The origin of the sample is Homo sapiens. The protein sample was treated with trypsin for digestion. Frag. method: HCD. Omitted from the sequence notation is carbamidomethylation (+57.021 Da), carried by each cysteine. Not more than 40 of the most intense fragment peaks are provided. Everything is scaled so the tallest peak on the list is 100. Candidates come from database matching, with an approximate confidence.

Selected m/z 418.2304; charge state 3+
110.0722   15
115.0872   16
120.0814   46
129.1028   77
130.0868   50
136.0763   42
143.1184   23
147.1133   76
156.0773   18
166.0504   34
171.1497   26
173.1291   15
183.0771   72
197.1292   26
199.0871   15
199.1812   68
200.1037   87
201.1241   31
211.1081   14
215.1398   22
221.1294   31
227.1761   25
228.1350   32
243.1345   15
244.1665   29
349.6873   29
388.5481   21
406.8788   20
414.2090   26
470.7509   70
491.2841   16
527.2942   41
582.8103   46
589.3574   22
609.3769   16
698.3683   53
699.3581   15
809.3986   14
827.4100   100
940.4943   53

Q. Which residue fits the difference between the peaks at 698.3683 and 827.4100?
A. Delta = 129.0417; match: glutamate (E) (residue mass 129.0426).

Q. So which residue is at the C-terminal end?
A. That is lysine (K).

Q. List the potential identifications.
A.
1. AQILEMRYTK, 99%

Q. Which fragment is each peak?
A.
129.1028  y1-H2O
130.0868  y1-NH3
136.0763  imm. Y
147.1133  y1
183.0771  b2-NH3
199.1812  internal IL-CO
200.1037  b2
215.1398  internal LE-CO
227.1761  internal IL
243.1345  internal LE
349.6873  y5²⁺
414.2090  y6²⁺
470.7509  y7²⁺
527.2942  y8²⁺
582.8103  y9-NH3²⁺
698.3683  y5
809.3986  y6-H2O
827.4100  y6
940.4943  y7

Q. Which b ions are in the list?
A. b2.

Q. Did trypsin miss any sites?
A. The peptide has 1, after R7.